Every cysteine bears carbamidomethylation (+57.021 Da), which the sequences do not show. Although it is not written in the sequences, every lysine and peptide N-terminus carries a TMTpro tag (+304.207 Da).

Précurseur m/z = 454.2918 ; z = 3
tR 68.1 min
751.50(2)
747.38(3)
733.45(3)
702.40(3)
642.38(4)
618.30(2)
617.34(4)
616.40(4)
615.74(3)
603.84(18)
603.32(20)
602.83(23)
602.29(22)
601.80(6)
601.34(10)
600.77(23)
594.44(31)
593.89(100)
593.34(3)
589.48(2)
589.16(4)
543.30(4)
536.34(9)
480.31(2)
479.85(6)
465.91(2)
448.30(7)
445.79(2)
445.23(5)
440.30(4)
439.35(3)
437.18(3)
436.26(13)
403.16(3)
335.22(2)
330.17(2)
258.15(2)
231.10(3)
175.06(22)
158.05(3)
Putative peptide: RVVLSVLDR (prob. 0.99)
Modifications: only the fixed ones | Elemental formula: C54[13C]7H110N16[15N]2O16 | Precursor mass error: +1.0 ppm | Backbone bonds with an ion: 5 of 8 | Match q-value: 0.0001 | Species: Streptomyces formicae | Neutral mass: 1359.854 Da
Labelled peaks: y1-NH3 at 158.05; y1 at 175.06; y3 at 403.16; b6++ at 479.85; b7++ at 536.34; b2-NH3 at 543.30; y5 at 589.16; b8++ at 593.89; b3-NH3 at 642.38; y6 at 702.40

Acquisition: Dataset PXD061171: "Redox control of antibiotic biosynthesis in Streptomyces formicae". Taxonomy: Streptomyces formicae. Recorded for this sample: material: whole-cell biomass; medium: SFM agar; time: 5 days growth. The peptides result from digestion with trypsin. The fragmentation method was CID, and the measurements were made on Orbitrap Eclipse. Low-resolution MS/MS; allow 0.5 m/z on fragment masses.